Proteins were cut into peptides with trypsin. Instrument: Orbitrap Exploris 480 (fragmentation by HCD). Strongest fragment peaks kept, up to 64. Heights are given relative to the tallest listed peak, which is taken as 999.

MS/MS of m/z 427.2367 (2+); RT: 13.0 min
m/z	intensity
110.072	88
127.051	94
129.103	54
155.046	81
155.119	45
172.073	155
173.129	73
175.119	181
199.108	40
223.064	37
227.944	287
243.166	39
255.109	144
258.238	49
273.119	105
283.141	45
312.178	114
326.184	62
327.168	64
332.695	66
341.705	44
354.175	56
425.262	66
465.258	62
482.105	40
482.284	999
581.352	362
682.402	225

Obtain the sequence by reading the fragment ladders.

The neutral mass is 852.459 Da for the 2+ precursor at m/z 427.2367.

y series, reading in from the C-terminus, initial value water plus a proton (19.018):
y1 175.119: +156.101 = R
y2 312.178: +137.059 = H
y3 425.262: +113.084 = L/I
y4 482.284: +57.022 = G
y5 581.352: +99.068 = V
y6 682.402: +101.050 = T
Delta (MH+ - last y): 171.06 = possibly G + N

b ions: N-terminus first, starting mass one proton (1.007):
b2 172.073: +171.066 = possibly G + N
b3 273.119: +101.046 = T

These steps get as far as [171.066 Da]TVGLHR, leaving the gaps open. Leu and Ile weigh the same, so both are written L.

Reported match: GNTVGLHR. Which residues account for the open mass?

171.066: GN, 171.064 by calculation
The peptide's calculated mass is 852.457 Da.

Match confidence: 0.99
Fragment ions:
* 175.12 = y1
* 312.18 = y2
* 425.26 = y3
* 482.28 = y4
* 581.35 = y5
* 682.40 = y6
* 341.71 = y6++
* 172.07 = b2
* 273.12 = b3
* 465.26 = y4-NH3
* 332.70 = y6-H2O++
* 155.05 = b2-NH3
* 255.11 = b3-H2O
* 354.18 = b4-H2O
* 110.07 = imm H